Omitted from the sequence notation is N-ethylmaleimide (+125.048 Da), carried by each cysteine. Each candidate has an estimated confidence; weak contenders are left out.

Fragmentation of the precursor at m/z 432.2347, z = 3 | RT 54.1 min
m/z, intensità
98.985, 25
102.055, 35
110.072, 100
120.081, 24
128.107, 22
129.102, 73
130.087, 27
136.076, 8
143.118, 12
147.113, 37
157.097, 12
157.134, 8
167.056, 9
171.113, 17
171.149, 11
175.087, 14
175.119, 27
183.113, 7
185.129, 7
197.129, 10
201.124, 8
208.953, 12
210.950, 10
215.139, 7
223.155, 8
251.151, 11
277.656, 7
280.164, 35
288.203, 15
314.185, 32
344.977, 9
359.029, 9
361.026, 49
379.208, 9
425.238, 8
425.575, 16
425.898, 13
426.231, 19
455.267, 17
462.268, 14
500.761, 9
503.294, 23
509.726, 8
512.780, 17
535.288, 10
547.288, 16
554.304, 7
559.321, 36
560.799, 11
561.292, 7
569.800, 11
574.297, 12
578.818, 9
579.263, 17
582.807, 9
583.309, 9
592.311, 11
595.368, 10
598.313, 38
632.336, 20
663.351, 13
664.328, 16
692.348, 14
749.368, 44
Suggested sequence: VGNN[Deamidated]ADKGIHLR
Assignment confidence: strong
Elemental formula: C54H91N19O18
Calculated mass: 1293.6789 Da
Precursor error: +2.6 ppm
Protein: Tripeptidyl-peptidase 2 (TppII, Q9V6K1)
Neutral mass: 1293.682 Da
Annotated peaks:
110.072 → imm. H
129.102 → a2
157.097 → b2
175.119 → y1
288.203 → y2
426.231 → p-H2O^3
455.267 → y8^2
512.780 → y9^2
561.292 → y10-NH3^2
569.800 → y10^2
595.368 → y5
598.313 → y11^2

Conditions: Sampled organism(s): Drosophila melanogaster. Sample conditions: strain: S2R+; material: cells; genotype: control knockdown (lacZ dsRNA). Proteolysis was carried out with trypsin. Spectra were recorded on Q Exactive Plus using HCD fragmentation.